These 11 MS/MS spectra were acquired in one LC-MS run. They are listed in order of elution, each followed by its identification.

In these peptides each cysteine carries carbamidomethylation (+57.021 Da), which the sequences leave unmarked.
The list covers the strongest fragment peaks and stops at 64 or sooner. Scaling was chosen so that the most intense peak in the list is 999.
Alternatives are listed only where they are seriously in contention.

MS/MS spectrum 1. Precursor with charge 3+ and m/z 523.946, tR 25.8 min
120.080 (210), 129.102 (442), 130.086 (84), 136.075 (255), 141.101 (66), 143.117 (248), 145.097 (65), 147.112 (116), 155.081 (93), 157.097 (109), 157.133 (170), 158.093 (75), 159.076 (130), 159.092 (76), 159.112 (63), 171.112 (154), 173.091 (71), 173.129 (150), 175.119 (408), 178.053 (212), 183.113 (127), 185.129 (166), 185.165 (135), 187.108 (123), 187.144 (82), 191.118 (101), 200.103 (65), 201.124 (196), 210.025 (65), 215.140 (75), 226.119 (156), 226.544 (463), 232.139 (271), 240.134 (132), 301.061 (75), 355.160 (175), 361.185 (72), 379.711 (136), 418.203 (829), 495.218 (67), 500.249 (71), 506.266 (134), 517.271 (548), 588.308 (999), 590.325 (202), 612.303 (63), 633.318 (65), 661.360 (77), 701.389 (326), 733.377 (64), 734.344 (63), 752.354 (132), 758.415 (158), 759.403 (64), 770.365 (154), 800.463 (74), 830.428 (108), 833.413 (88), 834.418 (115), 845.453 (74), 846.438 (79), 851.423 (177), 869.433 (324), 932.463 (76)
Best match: EKPQEGTVIAVGEGR [confident]
Chemical formula: C66H112N20O24; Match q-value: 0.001
Fragment matches: 175.119 y1 | 232.139 y2 | 361.185 y3 | 418.203 y4 | 517.271 y5 | 588.308 y6 | 701.389 y7 | 800.463 y8 | 612.303 b5 | 770.365 b7 | 869.433 b8 | 158.093 y1-NH3 | 500.249 y5-NH3 | 240.134 b2-H2O | 752.354 b7-H2O | 851.423 b8-H2O | 129.102 internal VG-CO | 143.117 internal AV-CO | 157.097 internal VG | 157.133 internal IA-CO | 159.076 internal GT | 171.112 internal AV | 173.129 internal TV-CO | 183.113 internal TV-H2O | 185.129 internal IA | 201.124 internal TV | 226.119 internal PQ | 355.160 internal PQE

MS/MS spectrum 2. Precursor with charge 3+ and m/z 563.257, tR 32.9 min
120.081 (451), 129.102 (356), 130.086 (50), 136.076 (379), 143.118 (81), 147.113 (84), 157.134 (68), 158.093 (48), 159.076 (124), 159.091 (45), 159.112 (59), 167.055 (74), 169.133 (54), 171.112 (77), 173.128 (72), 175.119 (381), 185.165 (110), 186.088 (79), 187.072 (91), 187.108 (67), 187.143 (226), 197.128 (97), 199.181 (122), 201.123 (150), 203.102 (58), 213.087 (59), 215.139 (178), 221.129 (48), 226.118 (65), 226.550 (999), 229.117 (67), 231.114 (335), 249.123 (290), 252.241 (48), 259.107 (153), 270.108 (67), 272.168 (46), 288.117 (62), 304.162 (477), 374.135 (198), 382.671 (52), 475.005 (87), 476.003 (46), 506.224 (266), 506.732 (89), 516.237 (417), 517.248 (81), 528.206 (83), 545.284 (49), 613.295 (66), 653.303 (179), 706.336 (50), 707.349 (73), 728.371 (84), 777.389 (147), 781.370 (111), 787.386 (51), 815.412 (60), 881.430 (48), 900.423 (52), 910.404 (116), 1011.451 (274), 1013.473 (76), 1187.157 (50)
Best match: EFDATITEQHPDER [confident]
Chemical formula: C71H106N20O28; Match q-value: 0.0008
Fragment matches: 175.119 y1 | 304.162 y2 | 516.237 y4 | 653.303 y5 | 781.370 y6 | 910.404 y7 | 1011.451 y8 | 506.224 y8(2+) | 613.295 y10(2+) | 706.336 y12(2+) | 158.093 y1-NH3 | 382.671 y6-NH3(2+) | 259.107 b2-H2O | 374.135 b3-H2O | 249.123 a2 | 270.108 internal DAT-H2O | 288.117 internal DAT | 120.081 imm(F)

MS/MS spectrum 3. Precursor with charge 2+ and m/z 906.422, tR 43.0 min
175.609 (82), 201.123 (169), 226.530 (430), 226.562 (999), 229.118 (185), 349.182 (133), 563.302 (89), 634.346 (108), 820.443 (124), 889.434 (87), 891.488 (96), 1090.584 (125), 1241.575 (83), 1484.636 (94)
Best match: EVVDESDM[+15.9949]ASVATISSR [fairly confident]
Chemical formula: C72H122N20O32S; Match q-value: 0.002
Fragment matches: 349.182 y3 | 563.302 y5 | 634.346 y6 | 820.443 y8 | 891.488 y9 | 1484.636 y14 | 229.118 b2 | 201.123 a2

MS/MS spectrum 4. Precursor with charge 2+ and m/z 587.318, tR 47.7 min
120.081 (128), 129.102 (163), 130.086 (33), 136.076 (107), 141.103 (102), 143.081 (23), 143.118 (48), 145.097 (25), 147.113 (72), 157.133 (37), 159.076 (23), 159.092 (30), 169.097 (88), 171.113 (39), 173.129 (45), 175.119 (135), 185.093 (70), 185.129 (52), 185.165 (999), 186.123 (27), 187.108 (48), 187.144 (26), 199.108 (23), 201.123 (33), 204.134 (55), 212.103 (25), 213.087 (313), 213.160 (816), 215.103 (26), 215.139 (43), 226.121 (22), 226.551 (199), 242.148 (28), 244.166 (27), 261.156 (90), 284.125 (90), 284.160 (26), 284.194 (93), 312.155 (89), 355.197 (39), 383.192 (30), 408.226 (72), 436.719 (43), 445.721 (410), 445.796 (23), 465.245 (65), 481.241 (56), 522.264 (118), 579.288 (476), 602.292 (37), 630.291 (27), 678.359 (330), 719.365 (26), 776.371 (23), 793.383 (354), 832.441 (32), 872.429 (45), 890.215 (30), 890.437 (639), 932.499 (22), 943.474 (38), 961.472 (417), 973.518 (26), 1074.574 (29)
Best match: VIAPDVGGGFGGK [confident]
Chemical formula: C53H84N14O16; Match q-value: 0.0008
Fragment matches: 147.113 y1 | 204.134 y2 | 261.156 y3 | 408.226 y4 | 465.245 y5 | 522.264 y6 | 579.288 y7 | 678.359 y8 | 793.383 y9 | 890.437 y10 | 445.721 y10(2+) | 961.472 y11 | 481.241 y11(2+) | 213.160 b2 | 284.194 b3 | 129.102 y1-H2O | 130.086 y1-NH3 | 186.123 y2-H2O | 187.108 y2-NH3 | 872.429 y10-H2O | 436.719 y10-H2O(2+) | 185.165 a2 | 141.103 internal AP-CO | 157.133 internal IA-CO | 169.097 internal AP | 185.093 internal PD-CO | 185.129 internal IA | 213.087 internal PD | 215.103 internal DV | 284.125 internal APD | 312.155 internal PDV | 383.192 internal APDV | 120.081 imm(F)

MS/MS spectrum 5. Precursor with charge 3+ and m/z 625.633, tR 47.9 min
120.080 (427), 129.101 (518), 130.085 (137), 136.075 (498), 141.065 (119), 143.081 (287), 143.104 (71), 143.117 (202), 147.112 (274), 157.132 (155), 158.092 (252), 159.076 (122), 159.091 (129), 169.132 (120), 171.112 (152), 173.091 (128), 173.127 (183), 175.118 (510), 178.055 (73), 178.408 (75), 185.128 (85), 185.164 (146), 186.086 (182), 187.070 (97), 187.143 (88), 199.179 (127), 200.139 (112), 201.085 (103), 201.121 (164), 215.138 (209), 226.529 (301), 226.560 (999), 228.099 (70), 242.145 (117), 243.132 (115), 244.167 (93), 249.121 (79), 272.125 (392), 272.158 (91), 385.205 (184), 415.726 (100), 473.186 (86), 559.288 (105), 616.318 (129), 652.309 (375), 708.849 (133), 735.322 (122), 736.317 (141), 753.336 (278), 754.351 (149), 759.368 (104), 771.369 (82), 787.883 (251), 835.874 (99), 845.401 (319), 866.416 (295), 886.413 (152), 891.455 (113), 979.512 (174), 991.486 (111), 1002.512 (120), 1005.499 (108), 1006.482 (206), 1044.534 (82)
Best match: NADGTLGEATDLADRAER [fairly confident]
Chemical formula: C74H123N25O32; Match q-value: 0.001
Fragment matches: 175.118 y1 | 415.726 y7(2+) | 559.288 y10(2+) | 652.309 y12(2+) | 708.849 y13(2+) | 759.368 y14(2+) | 787.883 y15(2+) | 845.401 y16(2+) | 186.086 b2 | 158.092 a2

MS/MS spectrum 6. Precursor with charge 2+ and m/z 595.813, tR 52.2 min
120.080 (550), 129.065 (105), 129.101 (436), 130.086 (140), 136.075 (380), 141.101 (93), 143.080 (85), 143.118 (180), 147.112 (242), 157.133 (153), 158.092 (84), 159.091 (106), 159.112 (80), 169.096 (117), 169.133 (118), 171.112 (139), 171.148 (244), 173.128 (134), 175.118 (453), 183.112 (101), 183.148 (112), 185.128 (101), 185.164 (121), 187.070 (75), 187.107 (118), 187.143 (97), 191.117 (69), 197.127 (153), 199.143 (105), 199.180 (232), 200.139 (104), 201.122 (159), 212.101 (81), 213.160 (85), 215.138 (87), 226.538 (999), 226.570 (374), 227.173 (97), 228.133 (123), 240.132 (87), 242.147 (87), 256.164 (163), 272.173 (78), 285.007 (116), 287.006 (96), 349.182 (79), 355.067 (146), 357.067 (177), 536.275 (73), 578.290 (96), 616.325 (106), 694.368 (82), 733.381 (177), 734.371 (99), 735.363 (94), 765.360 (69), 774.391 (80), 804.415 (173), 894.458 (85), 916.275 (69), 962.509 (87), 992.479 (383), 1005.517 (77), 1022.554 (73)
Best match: VVGMAGVLDSSR [confident]
Chemical formula: C49H87N15O17S; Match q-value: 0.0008
Fragment matches: 175.118 y1 | 349.182 y3 | 733.381 y7 | 804.415 y8 | 992.479 y10 | 199.143 b2 | 256.164 b3 | 158.092 y1-NH3 | 171.148 a2

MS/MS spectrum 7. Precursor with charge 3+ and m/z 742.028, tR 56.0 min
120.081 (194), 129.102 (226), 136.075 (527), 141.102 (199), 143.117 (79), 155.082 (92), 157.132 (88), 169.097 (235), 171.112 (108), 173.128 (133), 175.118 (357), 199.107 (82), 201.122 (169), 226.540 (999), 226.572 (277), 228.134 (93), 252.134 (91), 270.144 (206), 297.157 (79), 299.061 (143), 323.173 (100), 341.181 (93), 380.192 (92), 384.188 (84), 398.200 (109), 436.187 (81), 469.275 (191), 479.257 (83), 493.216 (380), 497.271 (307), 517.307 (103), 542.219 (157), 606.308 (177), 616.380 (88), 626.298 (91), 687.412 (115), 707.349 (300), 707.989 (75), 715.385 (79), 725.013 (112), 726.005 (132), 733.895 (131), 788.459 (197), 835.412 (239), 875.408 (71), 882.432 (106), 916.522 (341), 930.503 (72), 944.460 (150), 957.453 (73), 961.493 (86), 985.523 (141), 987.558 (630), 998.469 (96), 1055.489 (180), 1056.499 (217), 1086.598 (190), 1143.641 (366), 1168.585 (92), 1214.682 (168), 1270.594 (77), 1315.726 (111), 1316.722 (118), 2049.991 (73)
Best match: VTGGSIPANSGDLGYQTIGCTR [fairly confident]
Chemical formula: C92H150N28O34S; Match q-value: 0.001
Fragment matches: 175.118 y1 | 493.216 y4 | 606.308 y5 | 707.349 y6 | 835.412 y7 | 998.469 y8 | 1055.489 y9 | 1168.585 y10 | 201.122 b2 | 1056.499 b12 | 2049.991 b21 | 297.157 b4-H2O | 384.188 b5-H2O | 497.271 b6-H2O | 173.128 a2 | 542.219 internal PANSGD | 136.075 imm(Y)

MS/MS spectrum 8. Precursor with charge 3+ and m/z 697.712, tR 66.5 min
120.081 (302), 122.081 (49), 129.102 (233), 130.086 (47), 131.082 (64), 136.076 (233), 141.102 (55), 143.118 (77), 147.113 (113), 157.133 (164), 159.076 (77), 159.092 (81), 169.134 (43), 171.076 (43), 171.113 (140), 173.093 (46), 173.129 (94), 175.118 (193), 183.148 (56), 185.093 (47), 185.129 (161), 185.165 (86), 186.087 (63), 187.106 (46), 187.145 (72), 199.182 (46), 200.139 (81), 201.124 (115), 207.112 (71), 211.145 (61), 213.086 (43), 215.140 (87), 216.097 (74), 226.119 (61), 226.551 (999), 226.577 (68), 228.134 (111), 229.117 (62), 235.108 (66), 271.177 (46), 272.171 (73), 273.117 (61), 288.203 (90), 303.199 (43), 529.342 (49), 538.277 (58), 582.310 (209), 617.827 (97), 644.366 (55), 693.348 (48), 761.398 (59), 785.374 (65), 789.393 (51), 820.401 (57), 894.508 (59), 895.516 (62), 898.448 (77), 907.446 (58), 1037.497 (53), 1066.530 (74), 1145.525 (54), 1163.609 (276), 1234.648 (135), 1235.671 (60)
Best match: LASQGLSTVAPGDHLDQLIR [fairly confident]
Chemical formula: C90H151N27O30; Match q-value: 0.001
Fragment matches: 175.118 y1 | 288.203 y2 | 529.342 y4 | 644.366 y5 | 894.508 y7 | 1163.609 y10 | 582.310 y10(2+) | 1234.648 y11 | 617.827 y11(2+) | 761.398 y14(2+) | 185.129 b2 | 271.177 y2-NH3 | 157.133 a2 | 226.119 internal APG | 273.117 internal SQG | 895.516 y7 iso1

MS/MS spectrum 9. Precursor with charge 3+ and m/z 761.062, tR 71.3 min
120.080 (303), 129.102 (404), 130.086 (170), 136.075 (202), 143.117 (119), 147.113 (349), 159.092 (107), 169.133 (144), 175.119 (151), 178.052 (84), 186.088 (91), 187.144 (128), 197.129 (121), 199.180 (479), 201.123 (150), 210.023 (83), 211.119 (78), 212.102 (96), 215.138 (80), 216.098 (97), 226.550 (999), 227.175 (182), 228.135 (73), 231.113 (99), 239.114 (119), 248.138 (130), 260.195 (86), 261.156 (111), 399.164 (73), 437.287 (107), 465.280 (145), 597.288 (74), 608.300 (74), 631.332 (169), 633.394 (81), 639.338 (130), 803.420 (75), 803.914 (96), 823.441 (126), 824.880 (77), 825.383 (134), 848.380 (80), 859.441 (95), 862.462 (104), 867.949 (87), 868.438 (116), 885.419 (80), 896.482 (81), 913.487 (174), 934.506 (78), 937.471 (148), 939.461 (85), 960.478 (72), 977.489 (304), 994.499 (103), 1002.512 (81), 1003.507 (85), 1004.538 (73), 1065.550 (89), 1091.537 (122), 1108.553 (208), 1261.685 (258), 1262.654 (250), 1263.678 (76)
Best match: QFTGIEGSTVPVKDTIEAFNK [fairly confident]
Chemical formula: C102H161N25O34; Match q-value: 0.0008
Fragment matches: 147.113 y1 | 261.156 y2 | 608.300 y5 | 937.471 y8 | 1065.550 y9 | 1261.685 y11 | 631.332 y11(2+) | 803.420 y15(2+) | 867.949 y16(2+) | 1003.507 y19(2+) | 129.102 y1-H2O | 130.086 y1-NH3 | 859.441 y16-NH3(2+) | 1002.512 b19-NH3(2+) | 248.138 a2 | 120.080 imm(F) | 803.914 y15(2+) iso1

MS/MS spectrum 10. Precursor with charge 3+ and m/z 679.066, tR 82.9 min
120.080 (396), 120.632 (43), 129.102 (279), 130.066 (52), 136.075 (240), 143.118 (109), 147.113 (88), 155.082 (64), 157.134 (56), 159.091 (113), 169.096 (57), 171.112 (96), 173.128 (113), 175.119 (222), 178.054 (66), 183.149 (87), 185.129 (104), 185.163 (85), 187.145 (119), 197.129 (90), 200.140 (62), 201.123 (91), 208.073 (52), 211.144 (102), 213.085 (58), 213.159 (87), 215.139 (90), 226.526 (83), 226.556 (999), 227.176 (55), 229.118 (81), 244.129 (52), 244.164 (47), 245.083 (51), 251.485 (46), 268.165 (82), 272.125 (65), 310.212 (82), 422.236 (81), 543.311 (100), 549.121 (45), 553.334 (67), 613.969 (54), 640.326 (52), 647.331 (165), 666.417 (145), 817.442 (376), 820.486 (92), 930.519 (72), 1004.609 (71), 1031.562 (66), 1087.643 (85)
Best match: DKPLVIPGIATIGIGNTVEK [fairly confident]
Chemical formula: C92H159N23O28; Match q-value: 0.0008
Fragment matches: 147.113 y1 | 647.331 y6 | 817.442 y8 | 930.519 y9 | 1031.562 y10 | 244.129 b2 | 553.334 b5 | 666.417 b6 | 820.486 b8 | 1004.609 b10 | 129.102 y1-H2O | 130.066 y2-NH3(2+) | 268.165 b5-H2O(2+) | 1087.643 b11-H2O | 310.212 internal PLV

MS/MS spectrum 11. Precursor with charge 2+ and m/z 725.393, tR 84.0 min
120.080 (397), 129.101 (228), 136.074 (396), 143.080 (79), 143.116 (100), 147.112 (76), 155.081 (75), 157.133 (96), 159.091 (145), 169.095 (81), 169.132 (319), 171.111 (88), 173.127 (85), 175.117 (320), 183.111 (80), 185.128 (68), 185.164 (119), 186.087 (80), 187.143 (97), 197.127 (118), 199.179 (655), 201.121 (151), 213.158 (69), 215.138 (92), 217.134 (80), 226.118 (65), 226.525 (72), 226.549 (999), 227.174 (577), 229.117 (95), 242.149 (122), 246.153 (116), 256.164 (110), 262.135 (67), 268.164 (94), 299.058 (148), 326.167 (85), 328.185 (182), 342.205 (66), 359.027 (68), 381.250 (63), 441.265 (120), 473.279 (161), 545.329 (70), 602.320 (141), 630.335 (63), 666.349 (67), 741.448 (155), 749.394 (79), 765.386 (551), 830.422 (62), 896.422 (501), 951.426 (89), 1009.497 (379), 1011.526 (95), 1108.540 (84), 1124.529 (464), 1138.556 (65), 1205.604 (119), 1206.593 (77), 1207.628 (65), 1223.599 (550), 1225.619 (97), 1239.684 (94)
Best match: LIVDLMYEGGIAR [confident]
Chemical formula: C65H108N16O19S; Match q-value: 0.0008
Fragment matches: 175.117 y1 | 246.153 y2 | 473.279 y5 | 602.320 y6 | 765.386 y7 | 896.422 y8 | 1009.497 y9 | 1124.529 y10 | 1223.599 y11 | 227.174 b2 | 441.265 b4 | 199.179 a2 | 143.116 internal GI-CO | 157.133 internal IA-CO | 171.111 internal GI | 185.128 internal IA | 185.164 internal IV-CO | 201.121 internal DL-CO | 213.158 internal IV | 229.117 internal DL | 242.149 internal GIA | 328.185 internal IVD | 136.074 imm(Y)

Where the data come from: Proteins recovered from the wall material of a royal tomb were analysed by metaproteomics, without prior assumptions, to identify proteins and their taxonomic origins and so reconstruct the materials used in consecration rituals. One wall sample was prepared with short or long SDS-PAGE migration, with or without cysteine-modifying reagents. Experimental condition: material: tomb wall material. Protease: trypsin. The mass spectrometer used for acquisition was Orbitrap Exploris 480.